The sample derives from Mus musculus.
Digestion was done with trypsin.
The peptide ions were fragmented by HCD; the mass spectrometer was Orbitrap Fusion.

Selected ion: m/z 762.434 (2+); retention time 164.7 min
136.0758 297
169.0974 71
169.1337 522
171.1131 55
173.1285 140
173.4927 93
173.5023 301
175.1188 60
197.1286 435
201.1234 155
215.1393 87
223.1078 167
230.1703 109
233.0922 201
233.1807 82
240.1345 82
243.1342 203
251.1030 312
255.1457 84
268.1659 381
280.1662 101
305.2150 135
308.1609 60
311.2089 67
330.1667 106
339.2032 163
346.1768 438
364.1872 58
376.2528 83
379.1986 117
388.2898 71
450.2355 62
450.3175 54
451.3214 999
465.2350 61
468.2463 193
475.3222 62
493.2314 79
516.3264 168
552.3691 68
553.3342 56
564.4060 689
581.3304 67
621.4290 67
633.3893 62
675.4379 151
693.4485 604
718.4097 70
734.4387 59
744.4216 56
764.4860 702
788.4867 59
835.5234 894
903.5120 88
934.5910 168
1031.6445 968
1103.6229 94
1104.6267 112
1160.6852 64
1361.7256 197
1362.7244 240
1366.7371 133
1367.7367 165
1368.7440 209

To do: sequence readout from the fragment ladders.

The precursor ion at m/z 762.434 carries charge 2+, so its neutral mass is 1522.853 Da.

y series from the C-terminal end, starting value H2O + H+ (19.018):
y1 451.3214: +432.3036 = K(+304.21)
y2 564.4060: +113.0846 = L/I
y3 693.4485: +129.0425 = E
y4 764.4860: +71.0375 = A
y5 835.5234: +71.0374 = A
y6 934.5910: +99.0676 = V
y7 1031.6445: +97.0535 = P
y8 1160.6852: +129.0407 = E
Delta mass, final y ion to intact peptide (MH+): 363.18 = an open gap

b-ion series, N-terminus onward, starting at 1.007 (a proton):
b2 251.1030: +250.0957 = a gap, perhaps S + Y
b3 364.1872: +113.0842 = L/I
b4 493.2314: +129.0442 = E

These singly charged ions give only part of the sequence: [250.0957]LEPVAAELK(tmtpro). L is written for L/I.

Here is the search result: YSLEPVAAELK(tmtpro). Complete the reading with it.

YS accounts for the 250.0957 gap (calc. 250.095).
Peptide mass: 1522.857 Da (calculated).

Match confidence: 0.99
Assigned peaks: y(1) 451.3214, y(7) 1031.6445, y(5) 835.5234, y(4) 764.4860, y(2) 564.4060, y(3) 693.4485, int. PV-CO 169.1337, b(3)-H2O 346.1768, int. PV 197.1286, int. PVA 268.1659, b(2) 251.1030, immonium Y 136.0758, int. LE 243.1342, b(2)-H2O 233.0922, int. PVAAE 468.2463, y(7)++ 516.3264, y(6) 934.5910, a(2) 223.1078, int. PVAA 339.2032, int. SL 201.1234, y(3)-H2O 675.4379, int. SL-CO 173.1285, intact tag 305.2150, int. SLE 330.1667, int. LE-CO 215.1393, b(4) 493.2314, int. PVAAEL 581.3304, y(8) 1160.6852, a(4) 465.2350, b(3) 364.1872, int. VA 171.1131